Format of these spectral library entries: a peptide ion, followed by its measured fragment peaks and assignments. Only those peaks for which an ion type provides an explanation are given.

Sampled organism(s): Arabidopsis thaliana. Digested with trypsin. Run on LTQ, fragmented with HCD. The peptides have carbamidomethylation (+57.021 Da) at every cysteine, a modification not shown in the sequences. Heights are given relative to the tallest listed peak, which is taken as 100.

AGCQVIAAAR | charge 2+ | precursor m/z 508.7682
101.07   16 <a2>, 129.07   20 <b2>, 133.04   56 <imm. C(cam)>, 175.12   45 <y1>, 246.16   12 <y2>, 261.10   12 <a3>, 289.10   62 <b3>, 317.19   21 <y3>
346.12   9 <internal GCQ>, 388.23   52 <y4>, 417.15   12 <b4>, 436.23   11 <y8-NH3++>, 501.31   100 <y5>, 516.22   11 <b5>, 600.38   67 <y6>, 711.42   14 <y7-NH3>
728.44   45 <y7>, 888.47   10 <y8>
ID confidence: 99%

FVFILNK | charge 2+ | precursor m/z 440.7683
120.08   100 <imm. F>, 129.10   19 <y1-H2O>, 130.09   6 <y1-NH3>, 147.11   13 <y1>, 199.18   3 <internal IL-CO>, 200.14   2 <internal LN-CO>, 219.15   51 <a2>, 227.17   3 <internal IL>
228.13   8 <internal LN>, 244.13   4 <y2-NH3>, 247.14   13 <b2>, 261.16   25 <y2>, 341.22   3 <internal ILN>, 357.21   2 <y3-NH3>, 360.23   2 <internal VFI>, 374.24   16 <y3>
394.21   2 <b3>, 487.32   5 <y4>, 634.39   18 <y5>, 733.46   3 <y6>
ID confidence: 99%